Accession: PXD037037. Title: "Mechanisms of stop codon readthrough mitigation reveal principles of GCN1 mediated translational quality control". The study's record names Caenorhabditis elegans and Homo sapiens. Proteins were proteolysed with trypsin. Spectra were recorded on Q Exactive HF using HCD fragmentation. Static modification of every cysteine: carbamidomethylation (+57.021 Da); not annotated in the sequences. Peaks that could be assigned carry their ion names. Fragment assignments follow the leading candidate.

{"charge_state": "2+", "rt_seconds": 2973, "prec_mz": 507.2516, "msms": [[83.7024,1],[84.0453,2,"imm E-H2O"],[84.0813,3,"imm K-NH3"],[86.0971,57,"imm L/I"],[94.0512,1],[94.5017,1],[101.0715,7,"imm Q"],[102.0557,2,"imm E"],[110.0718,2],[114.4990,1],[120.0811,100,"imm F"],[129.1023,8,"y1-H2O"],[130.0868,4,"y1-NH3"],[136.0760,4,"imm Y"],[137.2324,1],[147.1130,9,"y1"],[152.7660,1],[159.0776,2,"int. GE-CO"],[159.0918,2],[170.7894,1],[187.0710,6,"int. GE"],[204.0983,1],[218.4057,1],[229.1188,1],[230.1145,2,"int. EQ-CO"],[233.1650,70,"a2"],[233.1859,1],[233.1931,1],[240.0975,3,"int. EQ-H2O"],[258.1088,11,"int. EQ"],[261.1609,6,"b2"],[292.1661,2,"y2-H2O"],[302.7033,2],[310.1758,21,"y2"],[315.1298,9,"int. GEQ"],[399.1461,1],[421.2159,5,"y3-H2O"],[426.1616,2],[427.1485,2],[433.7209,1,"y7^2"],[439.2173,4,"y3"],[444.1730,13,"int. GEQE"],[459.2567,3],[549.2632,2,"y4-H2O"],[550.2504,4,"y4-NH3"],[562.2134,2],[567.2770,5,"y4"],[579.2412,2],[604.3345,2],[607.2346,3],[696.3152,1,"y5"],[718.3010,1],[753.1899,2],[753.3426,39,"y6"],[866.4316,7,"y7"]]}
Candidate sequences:
1. FIGEQEYK	99%
PTMs: none
Calculated monoisotopic mass: 1012.4866 Da
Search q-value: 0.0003
Species: Caenorhabditis elegans
Order taken from the database: none